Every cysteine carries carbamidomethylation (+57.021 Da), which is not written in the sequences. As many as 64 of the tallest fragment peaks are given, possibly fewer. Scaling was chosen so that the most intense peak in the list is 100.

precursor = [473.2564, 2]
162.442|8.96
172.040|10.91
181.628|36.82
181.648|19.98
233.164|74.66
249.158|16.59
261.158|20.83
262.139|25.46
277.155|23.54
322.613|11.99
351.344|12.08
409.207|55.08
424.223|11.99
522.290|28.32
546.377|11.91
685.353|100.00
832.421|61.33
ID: IFYLFDK
Probability: 0.99
Chemical formula: C49H68N8O11; Error: -2.6 ppm; Explained intensity: 79%; Bonds covered: 5 of 6; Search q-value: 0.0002; Source protein: Probable ATP-dependent permease (ADP1, P25371); Protein's organism: Saccharomyces cerevisiae; Observed mass: 944.498 Da; Cleavage: one end was not made by the enzyme; Residues whose order the peaks leave open: D6-K7
Peak annotations:
162.442|8.96 [?]
172.040|10.91 [?]
181.628|36.82 [?]
181.648|19.98 [?]
233.164|74.66 [a(2)]
249.158|16.59 [internal YL-CO]
261.158|20.83 [b(2)]
262.139|25.46 [y(2)]
277.155|23.54 [internal YL]
322.613|11.99 [?]
351.344|12.08 [?]
409.207|55.08 [y(3)]
424.223|11.99 [b(3)]
522.290|28.32 [y(4)]
546.377|11.91 [?]
685.353|100.00 [y(5)]
832.421|61.33 [y(6)]

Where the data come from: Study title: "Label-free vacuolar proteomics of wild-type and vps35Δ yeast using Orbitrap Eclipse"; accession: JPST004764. The sample analysed here came from Saccharomyces cerevisiae. Conditions of this sample: strain: BY4741; material: isolated vacuoles; genotype: wild type; time: stationary phase. The proteins had been digested by trypsin. Tandem mass spectra were obtained on Orbitrap Eclipse by means of HCD fragmentation.